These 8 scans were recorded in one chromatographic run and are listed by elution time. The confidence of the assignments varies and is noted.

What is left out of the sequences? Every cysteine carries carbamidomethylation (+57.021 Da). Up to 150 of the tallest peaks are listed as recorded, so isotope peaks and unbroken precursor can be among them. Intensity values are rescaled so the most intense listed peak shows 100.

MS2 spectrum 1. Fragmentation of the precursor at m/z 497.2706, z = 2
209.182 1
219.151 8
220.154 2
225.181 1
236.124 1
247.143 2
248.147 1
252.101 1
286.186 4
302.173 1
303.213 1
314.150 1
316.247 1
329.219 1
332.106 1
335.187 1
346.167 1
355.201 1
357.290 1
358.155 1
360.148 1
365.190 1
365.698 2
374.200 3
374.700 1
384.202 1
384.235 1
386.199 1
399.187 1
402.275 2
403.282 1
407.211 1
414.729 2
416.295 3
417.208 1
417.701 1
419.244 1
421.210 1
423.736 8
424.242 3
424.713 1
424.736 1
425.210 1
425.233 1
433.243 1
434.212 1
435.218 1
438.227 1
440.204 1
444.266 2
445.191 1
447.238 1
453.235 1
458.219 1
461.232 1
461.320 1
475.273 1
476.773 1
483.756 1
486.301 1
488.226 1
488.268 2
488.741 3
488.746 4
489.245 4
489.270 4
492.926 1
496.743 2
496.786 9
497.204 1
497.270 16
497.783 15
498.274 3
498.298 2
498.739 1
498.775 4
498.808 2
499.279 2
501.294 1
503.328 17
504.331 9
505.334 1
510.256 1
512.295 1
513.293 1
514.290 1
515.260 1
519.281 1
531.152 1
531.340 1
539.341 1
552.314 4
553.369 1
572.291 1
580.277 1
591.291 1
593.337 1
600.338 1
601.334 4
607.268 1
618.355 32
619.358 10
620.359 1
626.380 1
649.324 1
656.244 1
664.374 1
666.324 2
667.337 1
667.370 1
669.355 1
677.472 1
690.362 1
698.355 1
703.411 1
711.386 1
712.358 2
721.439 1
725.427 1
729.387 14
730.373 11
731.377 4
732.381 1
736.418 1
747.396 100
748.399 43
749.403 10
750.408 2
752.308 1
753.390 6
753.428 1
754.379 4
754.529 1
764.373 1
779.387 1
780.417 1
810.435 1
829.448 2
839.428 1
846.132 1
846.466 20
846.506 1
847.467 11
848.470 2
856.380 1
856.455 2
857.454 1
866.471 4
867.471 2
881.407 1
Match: FVEDSLKR
Match probability: 99%
Fragment ions: 219.151 a(2), 220.154 a(2) isotope, 247.143 b(2), 248.147 b(2) isotope, 286.186 y(2)-NH3, 303.213 y(2), 332.106 internal-EDS, 374.200 y(6)^2+, 374.700 y(6)^2+ isotope, 414.729 y(7)-H2O^2+, 416.295 y(3), 423.736 y(7)^2+, 424.242 y(7)^2+ isotope, 445.191 internal-EDSL, 486.301 y(4)-NH3, 488.268 p-H2O^2+, 497.270 p^2+, 503.328 y(4), 504.331 y(4) isotope, 505.334 y(4) 2nd isotope, 600.338 y(5)-H2O, 601.334 y(5)-NH3, 618.355 y(5), 619.358 y(5) isotope, 620.359 y(5) 2nd isotope, 729.387 y(6)-H2O, 730.373 y(6)-NH3, 731.377 y(6)-NH3 isotope, 732.381 y(6)-NH3 2nd isotope, 747.396 y(6), 748.399 y(6) isotope, 749.403 y(6) 2nd isotope, 750.408 y(6) 3rd isotope, 846.466 y(7), 847.467 y(7) isotope, 848.470 y(7) 2nd isotope
Probably mixed in: KISNYITR (2+), giving 329.219 b(3), 552.314 y(4), 753.390 y(6), 866.471 y(7)

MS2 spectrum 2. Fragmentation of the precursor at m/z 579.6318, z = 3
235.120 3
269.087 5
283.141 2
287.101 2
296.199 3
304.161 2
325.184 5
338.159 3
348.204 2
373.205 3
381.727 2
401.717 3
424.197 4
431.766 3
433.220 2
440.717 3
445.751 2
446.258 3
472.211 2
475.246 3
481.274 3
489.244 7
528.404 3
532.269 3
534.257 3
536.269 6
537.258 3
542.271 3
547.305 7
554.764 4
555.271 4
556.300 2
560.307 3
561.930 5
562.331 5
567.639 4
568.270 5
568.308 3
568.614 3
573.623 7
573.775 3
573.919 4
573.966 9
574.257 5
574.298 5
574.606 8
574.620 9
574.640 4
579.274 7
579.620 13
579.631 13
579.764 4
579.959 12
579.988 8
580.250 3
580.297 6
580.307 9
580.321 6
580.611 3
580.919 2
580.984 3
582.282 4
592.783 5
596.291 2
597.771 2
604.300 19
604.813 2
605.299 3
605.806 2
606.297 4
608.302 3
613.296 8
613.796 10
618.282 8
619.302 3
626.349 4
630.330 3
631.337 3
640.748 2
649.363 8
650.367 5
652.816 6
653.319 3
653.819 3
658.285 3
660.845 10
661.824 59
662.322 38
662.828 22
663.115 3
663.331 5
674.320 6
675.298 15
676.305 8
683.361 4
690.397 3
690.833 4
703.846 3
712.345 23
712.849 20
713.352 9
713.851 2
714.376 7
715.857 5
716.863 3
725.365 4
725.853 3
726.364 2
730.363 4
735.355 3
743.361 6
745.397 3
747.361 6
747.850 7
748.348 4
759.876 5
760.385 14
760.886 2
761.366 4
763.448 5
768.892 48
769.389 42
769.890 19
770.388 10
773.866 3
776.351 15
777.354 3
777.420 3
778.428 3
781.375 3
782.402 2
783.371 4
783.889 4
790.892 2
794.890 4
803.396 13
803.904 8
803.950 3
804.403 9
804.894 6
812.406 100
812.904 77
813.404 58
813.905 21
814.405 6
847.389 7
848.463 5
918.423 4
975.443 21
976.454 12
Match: ISLTPHIGAATGEAQDR
Match probability: 99%
Fragment ions: 235.120 internal-PH, 296.199 b(3)-H2O, 325.184 b(6)^2+, 338.159 y(6)^2+, 348.204 internal-PHI, 381.727 b(7)^2+, 424.197 y(8)^2+, 445.751 b(9)^2+, 472.211 y(4)-NH3, 481.274 b(10)^2+, 489.244 y(4), 560.307 b(12)^2+, 573.623 p-H2O^3+, 573.966 p-NH3^3+, 574.298 p-NH3^3+ isotope, 579.631 p^3+, 604.300 y(12)-H2O^2+, 613.296 y(12)^2+, 613.796 y(12)^2+ isotope, 618.282 y(5), 649.363 b(6), 650.367 b(6) isotope, 652.816 y(13)-H2O^2+, 653.319 y(13)-H2O^2+ isotope, 653.819 y(13)-H2O^2+ 2nd isotope, 658.285 y(6)-NH3, 661.824 y(13)^2+, 662.322 y(13)^2+ isotope, 662.828 y(13)^2+ 2nd isotope, 663.331 y(13)^2+ 3rd isotope, 675.298 y(6), 676.305 y(6) isotope, 712.345 y(14)^2+, 712.849 y(14)^2+ isotope, 713.352 y(14)^2+ 2nd isotope, 713.851 y(14)^2+ 3rd isotope, 715.857 b(15)-NH3^2+, 759.876 y(15)-H2O^2+, 760.385 y(15)-NH3^2+, 760.886 y(15)-NH3^2+ isotope, 768.892 y(15)^2+, 769.389 y(15)^2+ isotope, 769.890 y(15)^2+ 2nd isotope, 770.388 y(15)^2+ 3rd isotope, 776.351 y(7), 777.354 y(7) isotope, 803.396 y(16)-H2O^2+, 803.904 y(16)-H2O^2+ isotope, 804.403 y(16)-H2O^2+ 2nd isotope, 812.406 y(16)^2+, 812.904 y(16)^2+ isotope, 813.404 y(16)^2+ 2nd isotope, 813.905 y(16)^2+ 3rd isotope, 847.389 y(8), 918.423 y(9), 975.443 y(10), 976.454 y(10) isotope

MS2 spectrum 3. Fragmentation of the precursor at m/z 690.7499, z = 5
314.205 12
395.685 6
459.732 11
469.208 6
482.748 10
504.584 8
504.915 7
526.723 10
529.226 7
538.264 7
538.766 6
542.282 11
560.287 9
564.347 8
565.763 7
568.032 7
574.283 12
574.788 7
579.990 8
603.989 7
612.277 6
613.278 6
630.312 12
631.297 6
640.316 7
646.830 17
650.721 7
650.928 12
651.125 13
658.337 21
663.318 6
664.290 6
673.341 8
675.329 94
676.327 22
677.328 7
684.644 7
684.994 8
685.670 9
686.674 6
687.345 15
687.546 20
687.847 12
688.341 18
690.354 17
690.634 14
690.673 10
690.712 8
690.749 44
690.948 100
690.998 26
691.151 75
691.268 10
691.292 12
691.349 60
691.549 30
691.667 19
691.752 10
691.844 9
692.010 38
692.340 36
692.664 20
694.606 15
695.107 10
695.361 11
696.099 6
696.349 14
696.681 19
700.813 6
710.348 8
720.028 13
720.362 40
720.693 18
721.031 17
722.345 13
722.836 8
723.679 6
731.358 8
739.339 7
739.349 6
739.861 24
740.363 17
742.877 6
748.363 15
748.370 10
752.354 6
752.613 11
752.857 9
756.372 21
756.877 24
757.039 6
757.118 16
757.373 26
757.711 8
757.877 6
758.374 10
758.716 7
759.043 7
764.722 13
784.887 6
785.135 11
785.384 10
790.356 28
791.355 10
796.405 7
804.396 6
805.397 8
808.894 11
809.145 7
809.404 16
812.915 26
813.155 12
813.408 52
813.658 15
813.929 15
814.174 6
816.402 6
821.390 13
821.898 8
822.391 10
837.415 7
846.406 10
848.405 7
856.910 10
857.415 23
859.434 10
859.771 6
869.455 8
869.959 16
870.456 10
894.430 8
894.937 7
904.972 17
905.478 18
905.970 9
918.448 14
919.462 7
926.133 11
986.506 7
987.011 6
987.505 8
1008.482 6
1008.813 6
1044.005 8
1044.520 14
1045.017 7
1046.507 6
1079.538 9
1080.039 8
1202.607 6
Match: SILLHKEDNNQADYAIIHNTLQKDPTNSEK
Match probability: 90%
Fragment ions: 314.205 b(3), 395.685 y(7)^2+, 459.732 y(8)^2+, 504.584 y(13)^3+, 504.915 y(13)^3+ isotope, 529.226 internal-PTNSE, 542.282 y(14)^3+, 564.347 b(5), 574.283 b(10)-NH3^2+, 574.788 b(10)-NH3^2+ isotope, 646.830 b(11)^2+, 650.721 y(28)^5+, 650.928 y(28)^5+ isotope, 651.125 y(28)^5+ 2nd isotope, 673.341 b(12)-H2O^2+, 675.329 y(6), 676.327 y(6) isotope, 677.328 y(6) 2nd isotope, 687.345 p-NH3^5+, 687.546 p-NH3^5+ isotope, 690.749 p^5+, 690.948 p^5+ isotope, 691.151 p^5+ 2nd isotope, 691.349 p^5+ 3rd isotope, 696.349 y(18)^3+, 696.681 y(18)^3+ isotope, 720.028 y(19)^3+, 739.861 b(13)^2+, 740.363 b(13)^2+ isotope, 756.372 y(13)^2+, 756.877 y(13)^2+ isotope, 757.373 y(13)^2+ 2nd isotope, 757.877 y(13)^2+ 3rd isotope, 790.356 y(7), 791.355 y(7) isotope, 804.396 y(14)-NH3^2+, 812.915 y(14)^2+, 821.390 b(14)^2+, 821.898 b(14)^2+ isotope, 848.405 b(15)-NH3^2+, 856.910 b(15)^2+, 869.455 y(15)^2+, 869.959 y(15)^2+ isotope, 870.456 y(15)^2+ 2nd isotope, 904.972 y(16)^2+, 905.478 y(16)^2+ isotope, 918.448 y(8), 986.506 y(17)^2+, 987.011 y(17)^2+ isotope, 987.505 y(17)^2+ 2nd isotope, 1008.482 y(26)^3+, 1008.813 y(26)^3+ isotope, 1046.507 y(9), 1079.538 y(19)^2+, 1080.039 y(19)^2+ isotope, 1202.607 b(21)^2+

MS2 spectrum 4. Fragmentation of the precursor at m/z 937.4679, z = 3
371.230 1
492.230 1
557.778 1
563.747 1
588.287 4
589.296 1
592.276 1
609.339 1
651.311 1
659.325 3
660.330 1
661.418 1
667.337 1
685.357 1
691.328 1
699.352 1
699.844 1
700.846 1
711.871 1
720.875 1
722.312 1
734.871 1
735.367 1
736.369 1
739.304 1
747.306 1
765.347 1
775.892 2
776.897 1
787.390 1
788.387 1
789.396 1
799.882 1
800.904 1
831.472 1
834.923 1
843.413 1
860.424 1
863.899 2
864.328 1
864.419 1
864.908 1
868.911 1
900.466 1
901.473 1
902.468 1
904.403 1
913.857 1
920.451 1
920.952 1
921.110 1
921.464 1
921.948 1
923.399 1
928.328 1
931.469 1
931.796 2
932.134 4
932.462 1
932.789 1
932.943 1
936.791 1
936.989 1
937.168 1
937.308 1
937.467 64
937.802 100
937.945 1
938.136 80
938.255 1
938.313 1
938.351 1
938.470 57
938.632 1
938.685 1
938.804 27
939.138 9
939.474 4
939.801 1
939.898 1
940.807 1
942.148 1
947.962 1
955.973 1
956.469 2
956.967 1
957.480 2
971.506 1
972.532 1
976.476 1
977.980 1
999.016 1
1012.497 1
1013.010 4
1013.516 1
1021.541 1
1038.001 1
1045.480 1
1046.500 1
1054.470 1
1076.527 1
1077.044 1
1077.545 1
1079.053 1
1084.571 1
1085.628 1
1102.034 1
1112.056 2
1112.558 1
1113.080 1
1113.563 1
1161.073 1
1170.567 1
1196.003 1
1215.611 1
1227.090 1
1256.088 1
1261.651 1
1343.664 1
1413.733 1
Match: GILSTHLHSEGQHAEELALQAPGMGAR
Match probability: 99%
Fragment ions: 371.230 b(4), 557.778 b(11)-H2O^2+, 588.287 y(6), 589.296 y(6) isotope, 609.339 b(6), 659.325 y(7), 660.330 y(7) isotope, 699.352 b(13)^2+, 734.871 b(14)^2+, 775.892 y(15)^2+, 787.390 y(8), 788.387 y(8) isotope, 863.899 b(16)^2+, 900.466 y(9), 901.473 y(9) isotope, 920.451 b(17)^2+, 920.952 b(17)^2+ isotope, 931.469 p-H2O^3+, 931.796 p-NH3^3+, 932.134 p-NH3^3+ isotope, 932.462 p-NH3^3+ 2nd isotope, 932.789 p-NH3^3+ 3rd isotope, 932.943 y(18)^2+, 937.467 p^3+, 937.802 p^3+ isotope, 938.136 p^3+ 2nd isotope, 955.973 b(18)^2+, 971.506 y(10), 976.476 y(19)^2+, 1012.497 b(19)^2+, 1076.527 b(20)^2+, 1084.571 y(11), 1112.056 b(21)^2+, 1112.558 b(21)^2+ isotope, 1161.073 y(22)-H2O^2+, 1413.733 y(14)

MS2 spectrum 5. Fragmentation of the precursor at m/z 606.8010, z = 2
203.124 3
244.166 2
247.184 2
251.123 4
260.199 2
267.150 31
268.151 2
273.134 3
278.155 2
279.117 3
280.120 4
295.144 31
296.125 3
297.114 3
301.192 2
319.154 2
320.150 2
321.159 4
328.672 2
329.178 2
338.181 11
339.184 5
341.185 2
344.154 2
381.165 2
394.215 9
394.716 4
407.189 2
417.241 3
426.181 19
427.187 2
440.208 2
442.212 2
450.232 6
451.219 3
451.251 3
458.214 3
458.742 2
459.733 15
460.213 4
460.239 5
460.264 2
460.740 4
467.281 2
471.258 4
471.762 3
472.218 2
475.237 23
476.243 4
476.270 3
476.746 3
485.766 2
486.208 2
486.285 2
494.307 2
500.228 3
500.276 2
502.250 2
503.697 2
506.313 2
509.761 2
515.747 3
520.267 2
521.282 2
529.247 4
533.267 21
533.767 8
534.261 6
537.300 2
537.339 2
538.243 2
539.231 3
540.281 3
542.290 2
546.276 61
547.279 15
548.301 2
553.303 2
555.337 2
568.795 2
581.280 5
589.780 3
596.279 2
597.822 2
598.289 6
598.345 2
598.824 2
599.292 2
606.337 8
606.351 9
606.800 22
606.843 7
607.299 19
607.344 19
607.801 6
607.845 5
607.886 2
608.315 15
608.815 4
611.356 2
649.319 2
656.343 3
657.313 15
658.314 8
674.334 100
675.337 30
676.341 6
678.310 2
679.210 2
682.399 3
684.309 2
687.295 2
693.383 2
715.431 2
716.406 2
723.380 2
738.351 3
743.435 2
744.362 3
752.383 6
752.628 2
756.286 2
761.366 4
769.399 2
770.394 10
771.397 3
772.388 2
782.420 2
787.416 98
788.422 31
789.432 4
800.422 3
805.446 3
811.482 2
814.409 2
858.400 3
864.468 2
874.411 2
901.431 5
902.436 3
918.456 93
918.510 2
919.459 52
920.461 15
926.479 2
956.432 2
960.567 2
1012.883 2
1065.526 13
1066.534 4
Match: FFMLQAHYR
Match probability: 99%
Fragment ions: 267.150 a(2), 268.151 a(2) isotope, 279.117 internal-FM, 295.144 b(2), 338.181 y(2), 339.184 y(2) isotope, 394.215 y(6)^2+, 394.716 y(6)^2+ isotope, 426.181 b(3), 427.187 b(3) isotope, 451.219 y(7)-NH3^2+, 458.214 y(3)-NH3, 459.733 y(7)^2+, 460.239 y(7)^2+ isotope, 460.740 y(7)^2+ 2nd isotope, 475.237 y(3), 476.243 y(3) isotope, 529.247 y(4)-NH3, 533.267 y(8)^2+, 533.767 y(8)^2+ isotope, 546.276 y(4), 547.279 y(4) isotope, 598.289 p-NH3^2+, 606.800 p^2+, 607.299 p^2+ isotope, 607.801 p^2+ 2nd isotope, 649.319 b(5)-H2O, 657.313 y(5)-NH3, 658.314 y(5)-NH3 isotope, 674.334 y(5), 675.337 y(5) isotope, 676.341 y(5) 2nd isotope, 770.394 y(6)-NH3, 771.397 y(6)-NH3 isotope, 787.416 y(6), 788.422 y(6) isotope, 789.432 y(6) 2nd isotope, 858.400 b(7)-NH3, 901.431 y(7)-NH3, 902.436 y(7)-NH3 isotope, 918.456 y(7), 919.459 y(7) isotope, 920.461 y(7) 2nd isotope, 1065.526 y(8), 1066.534 y(8) isotope

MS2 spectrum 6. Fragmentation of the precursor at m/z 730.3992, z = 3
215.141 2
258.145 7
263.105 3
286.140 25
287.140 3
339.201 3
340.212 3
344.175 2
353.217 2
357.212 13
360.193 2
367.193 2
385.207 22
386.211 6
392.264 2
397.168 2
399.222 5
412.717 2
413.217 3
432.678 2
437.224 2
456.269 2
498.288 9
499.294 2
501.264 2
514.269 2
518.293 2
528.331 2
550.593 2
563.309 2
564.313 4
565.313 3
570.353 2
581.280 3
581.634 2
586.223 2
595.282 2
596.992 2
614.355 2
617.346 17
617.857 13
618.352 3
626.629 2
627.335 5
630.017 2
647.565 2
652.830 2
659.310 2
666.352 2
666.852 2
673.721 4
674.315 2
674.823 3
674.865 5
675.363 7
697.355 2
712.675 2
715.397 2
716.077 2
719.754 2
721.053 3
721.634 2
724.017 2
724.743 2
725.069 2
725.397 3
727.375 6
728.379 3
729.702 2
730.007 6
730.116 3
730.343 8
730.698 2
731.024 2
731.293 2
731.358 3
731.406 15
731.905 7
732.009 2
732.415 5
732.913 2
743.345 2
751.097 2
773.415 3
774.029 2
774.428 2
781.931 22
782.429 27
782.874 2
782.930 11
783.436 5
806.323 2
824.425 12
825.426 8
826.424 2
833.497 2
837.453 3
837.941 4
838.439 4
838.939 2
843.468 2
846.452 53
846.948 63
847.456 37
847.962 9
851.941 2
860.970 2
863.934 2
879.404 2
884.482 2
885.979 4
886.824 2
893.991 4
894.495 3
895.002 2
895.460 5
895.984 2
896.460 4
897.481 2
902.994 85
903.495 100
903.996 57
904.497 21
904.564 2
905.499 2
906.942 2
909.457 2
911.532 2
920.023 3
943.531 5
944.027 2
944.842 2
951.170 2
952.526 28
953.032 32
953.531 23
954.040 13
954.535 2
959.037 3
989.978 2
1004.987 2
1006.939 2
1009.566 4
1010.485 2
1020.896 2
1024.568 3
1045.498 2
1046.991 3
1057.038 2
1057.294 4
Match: GDLVLETIDPLKAPYFLER
Match probability: 99%
Fragment ions: 258.145 a(3), 286.140 b(3), 357.212 a(4), 367.193 b(4)-H2O, 385.207 b(4), 386.211 b(4) isotope, 412.717 y(6)^2+, 498.288 b(5), 499.294 b(5) isotope, 564.313 y(4), 565.313 y(4) isotope, 617.346 y(10)^2+, 627.335 b(6), 666.352 y(11)-NH3^2+, 666.852 y(11)-NH3^2+ isotope, 674.865 y(11)^2+, 675.363 y(11)^2+ isotope, 727.375 y(5), 728.379 y(5) isotope, 773.415 y(13)-NH3^2+, 781.931 y(13)^2+, 782.429 y(13)^2+ isotope, 782.930 y(13)^2+ 2nd isotope, 783.436 y(13)^2+ 3rd isotope, 824.425 y(6), 825.426 y(6) isotope, 826.424 y(6) 2nd isotope, 837.453 y(14)-H2O^2+, 837.941 y(14)-NH3^2+, 838.439 y(14)-NH3^2+ isotope, 838.939 y(14)-NH3^2+ 2nd isotope, 846.452 y(14)^2+, 846.948 y(14)^2+ isotope, 847.456 y(14)^2+ 2nd isotope, 847.962 y(14)^2+ 3rd isotope, 893.991 y(15)-H2O^2+, 894.495 y(15)-H2O^2+ isotope, 895.002 y(15)-H2O^2+ 2nd isotope, 895.460 y(7), 896.460 y(7) isotope, 902.994 y(15)^2+, 903.495 y(15)^2+ isotope, 903.996 y(15)^2+ 2nd isotope, 904.497 y(15)^2+ 3rd isotope, 952.526 y(16)^2+, 953.032 y(16)^2+ isotope, 953.531 y(16)^2+ 2nd isotope, 954.040 y(16)^2+ 3rd isotope

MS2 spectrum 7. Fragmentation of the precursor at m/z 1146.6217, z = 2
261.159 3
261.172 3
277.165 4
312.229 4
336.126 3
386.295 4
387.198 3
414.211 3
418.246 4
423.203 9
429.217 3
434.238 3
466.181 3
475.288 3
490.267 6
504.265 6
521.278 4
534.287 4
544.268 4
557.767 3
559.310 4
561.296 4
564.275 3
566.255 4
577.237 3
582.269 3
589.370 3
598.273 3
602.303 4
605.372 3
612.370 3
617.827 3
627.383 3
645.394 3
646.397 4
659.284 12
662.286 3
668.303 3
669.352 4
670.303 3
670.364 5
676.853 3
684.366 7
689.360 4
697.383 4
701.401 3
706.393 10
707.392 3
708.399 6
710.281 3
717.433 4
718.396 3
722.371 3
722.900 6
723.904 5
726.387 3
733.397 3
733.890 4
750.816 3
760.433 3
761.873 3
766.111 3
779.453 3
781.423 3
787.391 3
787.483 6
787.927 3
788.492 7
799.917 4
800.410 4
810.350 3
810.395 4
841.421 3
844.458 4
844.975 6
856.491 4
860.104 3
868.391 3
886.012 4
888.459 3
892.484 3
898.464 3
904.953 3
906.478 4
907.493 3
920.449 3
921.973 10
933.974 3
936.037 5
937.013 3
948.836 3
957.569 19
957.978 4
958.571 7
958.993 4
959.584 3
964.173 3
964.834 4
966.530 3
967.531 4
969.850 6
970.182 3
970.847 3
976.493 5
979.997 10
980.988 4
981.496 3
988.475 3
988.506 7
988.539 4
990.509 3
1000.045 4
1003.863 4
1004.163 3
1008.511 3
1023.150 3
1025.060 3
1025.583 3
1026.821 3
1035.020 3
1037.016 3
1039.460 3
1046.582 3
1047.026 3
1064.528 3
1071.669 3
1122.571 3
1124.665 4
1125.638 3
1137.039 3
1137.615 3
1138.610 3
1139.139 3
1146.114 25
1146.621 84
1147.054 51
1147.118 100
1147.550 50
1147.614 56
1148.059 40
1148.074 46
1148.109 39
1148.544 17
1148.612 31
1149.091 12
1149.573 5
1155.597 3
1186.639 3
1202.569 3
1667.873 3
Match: FFQIGIAEANMIGIAAGLTIGGK
Match probability: 90%
Fragment ions: 261.159 y(3), 423.203 b(3), 475.288 y(5), 627.383 y(7)-H2O, 645.394 y(7), 706.393 b(6), 707.392 b(6) isotope, 888.459 b(8)-H2O, 906.478 b(8), 957.569 y(11), 958.571 y(11) isotope, 1137.615 p-H2O^2+, 1146.621 p^2+, 1147.118 p^2+ isotope, 1147.614 p^2+ 2nd isotope, 1148.109 p^2+ 3rd isotope

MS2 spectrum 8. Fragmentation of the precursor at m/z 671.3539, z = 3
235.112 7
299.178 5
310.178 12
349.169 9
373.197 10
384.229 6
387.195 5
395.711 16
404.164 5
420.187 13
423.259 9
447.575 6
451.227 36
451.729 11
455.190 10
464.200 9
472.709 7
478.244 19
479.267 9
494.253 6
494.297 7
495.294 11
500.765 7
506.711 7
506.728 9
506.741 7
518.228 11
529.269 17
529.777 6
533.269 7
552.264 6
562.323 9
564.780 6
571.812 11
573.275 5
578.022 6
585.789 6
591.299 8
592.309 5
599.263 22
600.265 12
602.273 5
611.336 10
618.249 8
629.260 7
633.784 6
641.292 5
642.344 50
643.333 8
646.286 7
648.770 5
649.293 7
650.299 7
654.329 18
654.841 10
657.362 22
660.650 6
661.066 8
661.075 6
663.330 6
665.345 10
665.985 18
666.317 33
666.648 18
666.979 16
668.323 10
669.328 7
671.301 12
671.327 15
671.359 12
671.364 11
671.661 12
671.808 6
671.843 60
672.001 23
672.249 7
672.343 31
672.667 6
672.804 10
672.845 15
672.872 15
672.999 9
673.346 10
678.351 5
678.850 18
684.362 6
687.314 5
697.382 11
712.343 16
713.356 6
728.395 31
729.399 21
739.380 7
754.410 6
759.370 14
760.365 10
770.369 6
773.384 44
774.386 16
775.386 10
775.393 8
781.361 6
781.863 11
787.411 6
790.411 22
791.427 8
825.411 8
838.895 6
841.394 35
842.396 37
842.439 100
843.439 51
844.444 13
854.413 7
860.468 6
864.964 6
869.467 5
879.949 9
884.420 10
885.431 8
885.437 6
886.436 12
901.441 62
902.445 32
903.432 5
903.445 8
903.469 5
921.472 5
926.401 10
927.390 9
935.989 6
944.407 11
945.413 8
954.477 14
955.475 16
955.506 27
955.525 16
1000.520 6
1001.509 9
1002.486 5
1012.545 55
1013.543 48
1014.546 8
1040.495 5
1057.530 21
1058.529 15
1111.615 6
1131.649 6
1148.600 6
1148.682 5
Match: AALKEEMQVGLNAYALYK
Match probability: 50%
Other contenders: AALKEEMQVGINAYALYK - 50%
Mass alone cannot separate the I and L versions.
Fragment ions for the first candidate: 310.178 y(2), 387.195 b(7)^2+, 420.187 internal-NAYA, 423.259 y(3), 451.227 b(8)^2+, 451.729 b(8)^2+ isotope, 494.297 y(4), 495.294 b(5)-H2O, 500.765 b(9)^2+, 518.228 internal-KEEM, 529.269 b(10)^2+, 642.344 b(6), 657.362 y(5), 665.345 p-H2O^3+, 671.359 p^3+, 678.351 b(13)^2+, 728.395 y(6), 729.399 y(6) isotope, 773.384 b(7), 774.386 b(7) isotope, 775.386 b(7) 2nd isotope, 775.393 b(7) 2nd isotope, 825.411 y(7)-NH3, 842.439 y(7), 843.439 y(7) isotope, 844.444 y(7) 2nd isotope, 884.420 b(8)-NH3, 885.431 b(8)-NH3 isotope, 901.441 b(8), 902.445 b(8) isotope, 903.445 b(8) 2nd isotope, 955.525 y(8), 1000.520 b(9), 1012.545 y(9), 1013.543 y(9) isotope, 1014.546 y(9) 2nd isotope, 1040.495 b(10)-NH3, 1057.530 b(10), 1058.529 b(10) isotope, 1111.615 y(10)
Probably mixed in: LHEFNSESILEISYSDK (3+), giving 349.169 y(3), 599.263 y(5), 841.394 y(7), 944.407 b(8), 954.477 y(8)

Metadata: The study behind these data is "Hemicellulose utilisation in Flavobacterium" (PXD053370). The sample is from Flavobacterium sp. F52. Experimental condition: strain: DSM2064 (UW101); material: whole cells; medium: minimal A medium with xyloglucan. Digestion protease: trypsin. These spectra were measured on Orbitrap Fusion.